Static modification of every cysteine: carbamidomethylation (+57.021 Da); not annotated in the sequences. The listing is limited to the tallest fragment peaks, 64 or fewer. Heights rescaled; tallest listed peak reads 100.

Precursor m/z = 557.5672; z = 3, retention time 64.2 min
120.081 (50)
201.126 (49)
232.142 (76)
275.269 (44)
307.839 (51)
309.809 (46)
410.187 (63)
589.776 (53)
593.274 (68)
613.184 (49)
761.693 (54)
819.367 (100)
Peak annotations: 232.142 is y(2), 593.274 is y(5), 819.367 is y(7), 410.187 is y(7)++, 120.081 is immonium F
Candidates, best first:
#1 AGTEAFDCPEM[Oxidation]VDGR [low, 60%]
#2 other [low, 40%]
Measured neutral mass: 1669.680 Da

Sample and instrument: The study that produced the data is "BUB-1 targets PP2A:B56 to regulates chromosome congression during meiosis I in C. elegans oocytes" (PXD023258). The sample analysed here came from Caenorhabditis elegans. GFP-nanobody immunoprecipitation of GFP::BUB-1 from embryo lysate; SDS-PAGE, in-gel DTT/IAA reduction-alkylation and trypsin digestion; Zr-IMAC phosphopeptide enrichment; nanoLC C18 on Q Exactive Plus, DDA top 15; Mascot search. Sample conditions: material: embryo extract; genotype: endogenous GFP-tagged BUB-1; treatment: GFP nanobody pull-down. Proteolysis: trypsin. MS/MS acquired on Q Exactive Plus.